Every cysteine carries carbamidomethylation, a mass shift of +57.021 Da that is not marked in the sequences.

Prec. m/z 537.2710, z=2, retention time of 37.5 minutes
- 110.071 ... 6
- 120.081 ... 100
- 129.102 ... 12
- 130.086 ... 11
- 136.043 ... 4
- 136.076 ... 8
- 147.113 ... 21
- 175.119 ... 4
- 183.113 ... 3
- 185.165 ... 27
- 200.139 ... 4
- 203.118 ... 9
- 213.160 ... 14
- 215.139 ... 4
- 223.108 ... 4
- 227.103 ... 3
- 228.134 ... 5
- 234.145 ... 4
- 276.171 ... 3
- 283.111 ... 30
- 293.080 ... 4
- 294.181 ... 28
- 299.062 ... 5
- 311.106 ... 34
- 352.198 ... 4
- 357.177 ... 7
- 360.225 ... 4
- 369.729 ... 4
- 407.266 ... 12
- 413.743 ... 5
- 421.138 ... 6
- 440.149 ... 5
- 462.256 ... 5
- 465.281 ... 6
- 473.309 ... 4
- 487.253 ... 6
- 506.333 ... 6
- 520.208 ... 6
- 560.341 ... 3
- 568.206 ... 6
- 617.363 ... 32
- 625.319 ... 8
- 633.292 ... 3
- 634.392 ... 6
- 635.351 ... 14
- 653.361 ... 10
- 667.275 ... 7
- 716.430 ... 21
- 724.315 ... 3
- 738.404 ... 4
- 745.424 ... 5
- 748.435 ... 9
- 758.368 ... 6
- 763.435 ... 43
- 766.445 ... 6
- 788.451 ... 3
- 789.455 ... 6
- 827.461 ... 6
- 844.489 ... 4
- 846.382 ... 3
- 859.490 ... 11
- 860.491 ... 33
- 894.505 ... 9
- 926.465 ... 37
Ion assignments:
mz,ion
120.081,immonium F
129.102,y1-H2O
130.086,y1-NH3
136.076,immonium Y
147.113,y1
276.171,y2-H2O
294.181,y2
407.266,y3
440.149,b3
617.363,y5-NH3
634.392,y5
667.275,b5
Candidate: EYM(+15.99)LNLFK
Chance of being right: 99%
Alternatives: -
Modifications: oxidation on M3 | Elemental formula: C50H76N10O14S | Calculated mass: 1072.5263 Da | Precursor error: +1.1 ppm | Matched intensity: 34% | Bond coverage: 4 of 7 | Protein: Cell division cycle 7-related protein kinase (CDC7, O00311) | Protein positions: 156-163 | Precursor neutral mass: 1072.527 Da | Order taken from the database: E1-M3, L4-N5
Probably co-isolated: ITHLSTLQVGSLNVK (3+), giving b2 215.139, b3 352.198, y3 360.225, b4 465.281, y4 473.309, y5 560.341, b6 653.361, y7 716.430, b7 766.445, y8 844.489, b8 894.505

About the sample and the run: Taxonomy: Homo sapiens. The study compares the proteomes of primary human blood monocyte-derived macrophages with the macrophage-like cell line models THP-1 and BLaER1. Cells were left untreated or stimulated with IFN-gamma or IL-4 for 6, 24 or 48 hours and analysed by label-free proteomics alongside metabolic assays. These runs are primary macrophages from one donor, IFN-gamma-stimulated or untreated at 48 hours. Experimental condition: material: PBMC-derived macrophages; treatment: untreated; time: 48 h; medium: RPMI-1640 with 5% human serum and M-CSF. Digestion was done with trypsin. Instrument: Orbitrap Exploris 480, HCD.